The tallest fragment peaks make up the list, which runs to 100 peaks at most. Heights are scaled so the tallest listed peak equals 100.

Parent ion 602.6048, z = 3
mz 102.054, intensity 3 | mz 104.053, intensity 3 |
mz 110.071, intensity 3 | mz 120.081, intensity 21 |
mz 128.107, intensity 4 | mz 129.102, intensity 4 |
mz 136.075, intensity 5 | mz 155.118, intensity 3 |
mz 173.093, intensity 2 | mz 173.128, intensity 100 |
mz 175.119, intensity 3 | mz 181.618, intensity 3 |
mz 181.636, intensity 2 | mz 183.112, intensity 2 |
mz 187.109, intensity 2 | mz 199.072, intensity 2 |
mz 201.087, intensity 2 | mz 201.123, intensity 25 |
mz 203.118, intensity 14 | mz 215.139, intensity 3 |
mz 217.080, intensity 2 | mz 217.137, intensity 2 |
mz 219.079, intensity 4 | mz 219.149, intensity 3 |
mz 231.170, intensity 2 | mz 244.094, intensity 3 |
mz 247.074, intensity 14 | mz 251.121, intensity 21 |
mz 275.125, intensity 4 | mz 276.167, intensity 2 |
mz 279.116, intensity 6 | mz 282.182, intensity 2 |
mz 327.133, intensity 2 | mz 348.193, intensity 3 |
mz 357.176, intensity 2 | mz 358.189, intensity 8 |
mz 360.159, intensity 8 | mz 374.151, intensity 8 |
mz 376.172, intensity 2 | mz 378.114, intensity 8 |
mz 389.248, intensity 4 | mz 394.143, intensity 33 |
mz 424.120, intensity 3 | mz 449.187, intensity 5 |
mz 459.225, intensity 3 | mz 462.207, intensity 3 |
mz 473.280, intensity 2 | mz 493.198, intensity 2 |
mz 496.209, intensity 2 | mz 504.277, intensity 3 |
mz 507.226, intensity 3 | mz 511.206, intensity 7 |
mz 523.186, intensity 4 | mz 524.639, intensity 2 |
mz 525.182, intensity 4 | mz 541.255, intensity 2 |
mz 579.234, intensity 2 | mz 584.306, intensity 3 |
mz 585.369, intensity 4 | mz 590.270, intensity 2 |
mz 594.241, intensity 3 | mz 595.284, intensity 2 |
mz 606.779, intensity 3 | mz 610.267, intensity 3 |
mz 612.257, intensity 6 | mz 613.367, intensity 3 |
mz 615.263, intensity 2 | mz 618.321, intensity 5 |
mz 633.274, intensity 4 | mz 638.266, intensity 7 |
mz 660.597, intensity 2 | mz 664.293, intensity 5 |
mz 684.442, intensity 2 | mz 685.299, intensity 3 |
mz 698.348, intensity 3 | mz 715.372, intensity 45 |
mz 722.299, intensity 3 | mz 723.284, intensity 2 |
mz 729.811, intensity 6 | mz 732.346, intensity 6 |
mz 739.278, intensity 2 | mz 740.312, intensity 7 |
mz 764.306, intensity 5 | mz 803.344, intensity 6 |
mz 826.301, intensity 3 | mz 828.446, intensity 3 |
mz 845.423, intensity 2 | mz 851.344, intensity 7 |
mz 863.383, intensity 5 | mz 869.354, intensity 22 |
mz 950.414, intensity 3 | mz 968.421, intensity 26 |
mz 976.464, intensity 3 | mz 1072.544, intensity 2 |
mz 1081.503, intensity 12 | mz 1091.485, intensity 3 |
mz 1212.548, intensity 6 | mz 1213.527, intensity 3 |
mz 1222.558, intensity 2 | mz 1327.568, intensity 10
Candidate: TVFMDMLVEQTHHMS (very strong)
Molecular formula: C77H120N20O24S3 | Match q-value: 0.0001 | Neutral mass: 1804.793 Da | Stretches of unproven order: T1-V2, H13-S15
Peak assignments: 173.128: a2, 394.143: int. FMD, 968.421: y8, 201.123: b2, 869.354: y7, 120.081: F immonium, 251.121: int. FM-CO, 247.074: int. MD, 1081.503: y9, 1327.568: y11, 374.151: y3, 378.114: int. MDM, 360.159: int. DML, 740.312: y6, 511.206: y4, 851.344: y7-H2O, 612.257: y5, 279.116: int. FM, 803.344: y13 2+, 1212.548: y10, 729.811: y12 2+, 664.293: y11 2+, 525.182: int. FMDM, 219.079: y2-H2O, 275.125: int. HH, 104.053: M immonium, 110.071: H immonium, 722.299: y6-H2O, 459.225: int. DMLV, 950.414: y8-H2O, 606.779: y10 2+, 348.193: b3, 102.054: E immonium, 594.241: y5-H2O, 723.284: y6-NH3, 183.112: b2-H2O, 493.198: y4-H2O, 357.176: int. VEQ, 376.172: int. THH, 541.255: y9 2+

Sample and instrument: organism=Arabidopsis thaliana. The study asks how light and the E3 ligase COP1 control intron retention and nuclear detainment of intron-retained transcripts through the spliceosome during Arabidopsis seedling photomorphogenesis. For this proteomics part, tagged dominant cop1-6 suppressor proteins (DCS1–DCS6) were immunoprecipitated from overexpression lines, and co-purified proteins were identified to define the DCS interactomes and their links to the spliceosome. Conditions of this sample: genotype: DCS3 overexpression (HA tag); treatment: immunoprecipitation bait DCS3 (HA tag). Digestion enzyme: trypsin. Spectra were acquired by HCD fragmentation; the instrument was Orbitrap Fusion.